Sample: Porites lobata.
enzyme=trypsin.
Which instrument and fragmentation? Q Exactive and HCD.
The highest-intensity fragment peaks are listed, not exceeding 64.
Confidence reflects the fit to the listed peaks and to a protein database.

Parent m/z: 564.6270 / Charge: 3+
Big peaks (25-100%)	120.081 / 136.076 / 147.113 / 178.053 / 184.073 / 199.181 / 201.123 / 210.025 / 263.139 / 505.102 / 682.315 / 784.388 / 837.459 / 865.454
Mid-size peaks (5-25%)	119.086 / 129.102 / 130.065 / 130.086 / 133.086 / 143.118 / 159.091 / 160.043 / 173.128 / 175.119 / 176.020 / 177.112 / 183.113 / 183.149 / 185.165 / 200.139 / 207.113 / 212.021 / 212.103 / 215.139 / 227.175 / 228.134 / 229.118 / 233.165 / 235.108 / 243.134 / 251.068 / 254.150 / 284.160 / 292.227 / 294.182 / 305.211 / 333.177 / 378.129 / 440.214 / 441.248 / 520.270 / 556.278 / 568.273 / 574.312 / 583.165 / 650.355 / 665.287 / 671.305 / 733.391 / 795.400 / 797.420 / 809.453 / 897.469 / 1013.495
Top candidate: NPDLQNLLLDDFFK
How sure: confident, 99%
PTMs: none; Formula: C78H118N18O24; Mass error: +1.5 ppm; Intensity explained: 33%; Bond coverage: 11 of 13; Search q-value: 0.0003; Measured neutral mass: 1690.859 Da
Identified fragments: 120.081 = F immonium, 129.102 = y1-H2O+, 130.086 = y1-NH3+, 147.113 = y1+, 212.103 = b2+, 294.182 = y2+, 378.129 = int DDF, 440.214 = b4+, 441.248 = y3+, 556.278 = y4+, 568.273 = b5+, 665.287 = b6-NH3+, 671.305 = y5+, 682.315 = b6+, 784.388 = y6+, 795.400 = b7+, 897.469 = y7+